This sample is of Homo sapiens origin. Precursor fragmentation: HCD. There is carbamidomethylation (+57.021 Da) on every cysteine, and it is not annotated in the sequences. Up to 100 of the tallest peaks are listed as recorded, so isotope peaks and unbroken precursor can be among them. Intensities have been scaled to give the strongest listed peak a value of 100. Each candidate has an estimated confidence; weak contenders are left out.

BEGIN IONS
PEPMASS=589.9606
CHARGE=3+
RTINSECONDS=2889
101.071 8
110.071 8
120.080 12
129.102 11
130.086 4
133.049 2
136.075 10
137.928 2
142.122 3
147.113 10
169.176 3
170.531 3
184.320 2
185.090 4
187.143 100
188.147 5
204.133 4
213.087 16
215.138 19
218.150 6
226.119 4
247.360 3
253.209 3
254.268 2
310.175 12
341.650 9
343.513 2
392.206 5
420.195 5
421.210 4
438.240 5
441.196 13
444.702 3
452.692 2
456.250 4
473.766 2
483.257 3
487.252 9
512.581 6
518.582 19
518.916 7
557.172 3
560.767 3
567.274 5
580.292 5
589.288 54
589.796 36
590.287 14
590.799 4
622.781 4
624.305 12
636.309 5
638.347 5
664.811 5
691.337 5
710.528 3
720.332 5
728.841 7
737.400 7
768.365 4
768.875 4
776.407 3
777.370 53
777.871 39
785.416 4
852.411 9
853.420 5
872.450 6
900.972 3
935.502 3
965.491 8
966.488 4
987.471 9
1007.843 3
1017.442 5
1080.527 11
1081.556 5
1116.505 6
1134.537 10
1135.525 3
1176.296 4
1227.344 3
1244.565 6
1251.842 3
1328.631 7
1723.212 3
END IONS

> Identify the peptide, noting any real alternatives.
TIPQGHFDSFTVQYK
Match confidence: 99%
Alternative assignments: nothing close

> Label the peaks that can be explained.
{"101.07": "Q immonium", "110.07": "H immonium", "120.08": "F immonium", "129.10": "y1-H2O", "130.09": "y1-NH3", "136.08": "Y immonium", "147.11": "y1", "187.14": "a2", "188.15": "a2 isotope", "215.14": "b2", "226.12": "int PQ", "310.18": "y2", "420.20": "int PQGH", "421.21": "y3-NH3", "438.24": "y3", "518.58": "y13+++", "518.92": "y13+++ isotope", "636.31": "y10++", "638.35": "y5", "664.81": "y11++", "720.33": "y12-NH3++", "728.84": "y12++", "768.37": "y13-H2O++", "777.37": "y13++", "777.87": "y13++ isotope", "785.42": "y6", "872.45": "y7", "987.47": "y8", "1134.54": "y9", "1328.63": "y11"}